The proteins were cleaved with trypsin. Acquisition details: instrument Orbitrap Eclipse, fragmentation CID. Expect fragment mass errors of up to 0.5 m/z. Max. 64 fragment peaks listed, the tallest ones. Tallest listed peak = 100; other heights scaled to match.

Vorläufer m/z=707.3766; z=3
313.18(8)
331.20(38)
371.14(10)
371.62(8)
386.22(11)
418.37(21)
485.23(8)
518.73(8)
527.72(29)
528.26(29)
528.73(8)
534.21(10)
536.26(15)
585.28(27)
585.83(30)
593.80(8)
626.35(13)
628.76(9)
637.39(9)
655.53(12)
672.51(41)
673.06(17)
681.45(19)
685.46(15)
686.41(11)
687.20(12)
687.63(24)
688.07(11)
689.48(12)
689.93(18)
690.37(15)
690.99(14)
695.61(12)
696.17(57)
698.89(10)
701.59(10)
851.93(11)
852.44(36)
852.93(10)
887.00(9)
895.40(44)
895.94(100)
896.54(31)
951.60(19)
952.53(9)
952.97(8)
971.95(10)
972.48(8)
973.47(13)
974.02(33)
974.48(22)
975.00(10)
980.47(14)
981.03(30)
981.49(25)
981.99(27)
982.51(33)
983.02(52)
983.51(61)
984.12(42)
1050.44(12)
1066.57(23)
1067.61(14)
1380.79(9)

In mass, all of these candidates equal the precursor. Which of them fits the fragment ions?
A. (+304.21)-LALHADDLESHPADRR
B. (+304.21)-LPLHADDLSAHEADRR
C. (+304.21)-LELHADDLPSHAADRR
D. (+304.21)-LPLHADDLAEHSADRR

D, i.e. (+304.21)-LPLHADDLAEHSADRR.

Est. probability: 99%
Peaks accounted for: y2-H2O at 313.18, y2 at 331.20, y6^2 at 371.62, b1 at 418.37, y9-H2O^2 at 518.73, y9^2 at 527.72, y14^3 at 536.26, y10^2 at 585.28, b9^2 at 626.35, b10-H2O^2 at 681.45, b10^2 at 690.37, p-H2O^3 at 701.59, y15^2 at 851.93, b14^2 at 895.94, b6 at 951.60, b6 isotope at 952.53, b15^2 at 973.47, b7 at 1066.57, b7 isotope at 1067.61